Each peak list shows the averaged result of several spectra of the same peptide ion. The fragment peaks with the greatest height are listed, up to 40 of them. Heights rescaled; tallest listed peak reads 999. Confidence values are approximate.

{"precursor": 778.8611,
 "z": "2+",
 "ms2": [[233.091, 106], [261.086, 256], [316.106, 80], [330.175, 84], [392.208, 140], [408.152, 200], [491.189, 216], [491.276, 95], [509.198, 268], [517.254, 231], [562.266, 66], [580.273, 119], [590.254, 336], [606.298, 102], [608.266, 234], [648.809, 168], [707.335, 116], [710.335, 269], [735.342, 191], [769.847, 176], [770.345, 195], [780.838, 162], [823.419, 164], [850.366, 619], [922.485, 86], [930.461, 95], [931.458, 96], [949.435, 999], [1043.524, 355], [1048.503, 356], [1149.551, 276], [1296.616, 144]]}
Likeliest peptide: MEFTVVDEDVSTGK (firm, 99%)
Mods: none
Calculated mass: 1555.7076 Da
Intensity explained: 76%
Fragment assignments: 233.091 a2, 261.086 b2, 392.208 y4, 408.152 b3, 491.189 b4-H2O, 491.276 y5, 509.198 b4, 580.273 a5, 590.254 b5-H2O, 606.298 y6, 608.266 b5, 648.809 y12++, 707.335 b6, 735.342 y7, 769.847 p-H2O++, 770.345 p-NH3++, 850.366 y8, 949.435 y9, 1048.503 y10, 1149.551 y11, 1296.616 y12

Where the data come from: The analysed material came from Zea mays. MS2 fragmentation method: CID.